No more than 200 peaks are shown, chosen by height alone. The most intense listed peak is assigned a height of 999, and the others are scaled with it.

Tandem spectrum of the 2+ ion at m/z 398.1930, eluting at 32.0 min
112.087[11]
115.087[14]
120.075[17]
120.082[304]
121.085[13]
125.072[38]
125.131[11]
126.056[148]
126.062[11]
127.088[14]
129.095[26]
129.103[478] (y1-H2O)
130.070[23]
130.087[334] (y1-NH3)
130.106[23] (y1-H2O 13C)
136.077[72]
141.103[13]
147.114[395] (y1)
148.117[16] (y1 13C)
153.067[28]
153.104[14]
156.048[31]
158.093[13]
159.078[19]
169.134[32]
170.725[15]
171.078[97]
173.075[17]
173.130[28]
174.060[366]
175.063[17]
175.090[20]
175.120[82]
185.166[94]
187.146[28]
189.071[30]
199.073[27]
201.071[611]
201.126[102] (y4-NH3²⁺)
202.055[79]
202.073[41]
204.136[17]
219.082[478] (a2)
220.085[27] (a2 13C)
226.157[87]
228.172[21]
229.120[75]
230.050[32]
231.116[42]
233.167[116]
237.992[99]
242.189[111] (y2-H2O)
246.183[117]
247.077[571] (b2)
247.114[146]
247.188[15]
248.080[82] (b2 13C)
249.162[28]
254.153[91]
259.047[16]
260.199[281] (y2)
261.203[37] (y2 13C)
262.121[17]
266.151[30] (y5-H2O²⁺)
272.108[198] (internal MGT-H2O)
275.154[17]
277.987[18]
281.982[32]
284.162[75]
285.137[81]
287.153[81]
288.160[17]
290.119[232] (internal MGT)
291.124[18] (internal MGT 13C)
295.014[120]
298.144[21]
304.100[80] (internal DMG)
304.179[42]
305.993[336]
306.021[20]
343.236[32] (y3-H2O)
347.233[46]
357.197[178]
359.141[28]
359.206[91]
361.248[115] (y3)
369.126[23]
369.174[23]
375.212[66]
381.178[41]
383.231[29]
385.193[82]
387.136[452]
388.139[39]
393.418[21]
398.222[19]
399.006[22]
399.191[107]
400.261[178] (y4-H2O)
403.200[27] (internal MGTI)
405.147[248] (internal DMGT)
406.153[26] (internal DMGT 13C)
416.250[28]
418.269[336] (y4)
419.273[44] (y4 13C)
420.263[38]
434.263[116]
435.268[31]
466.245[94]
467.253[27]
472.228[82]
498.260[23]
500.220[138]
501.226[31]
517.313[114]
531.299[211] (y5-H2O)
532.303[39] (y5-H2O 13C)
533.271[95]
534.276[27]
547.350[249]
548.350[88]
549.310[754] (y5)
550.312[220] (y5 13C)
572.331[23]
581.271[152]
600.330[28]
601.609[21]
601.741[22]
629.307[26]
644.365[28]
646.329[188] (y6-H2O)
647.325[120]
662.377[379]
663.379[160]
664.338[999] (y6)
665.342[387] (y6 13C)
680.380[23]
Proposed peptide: MDMGTIK
ID confidence: 0.95
Modifications: none
Explained intensity: 49%
Cleavages seen: 6 of 6
Precursor neutral mass: 794.371 Da

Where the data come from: Sample: Homo sapiens. Precursor fragmentation: HCD.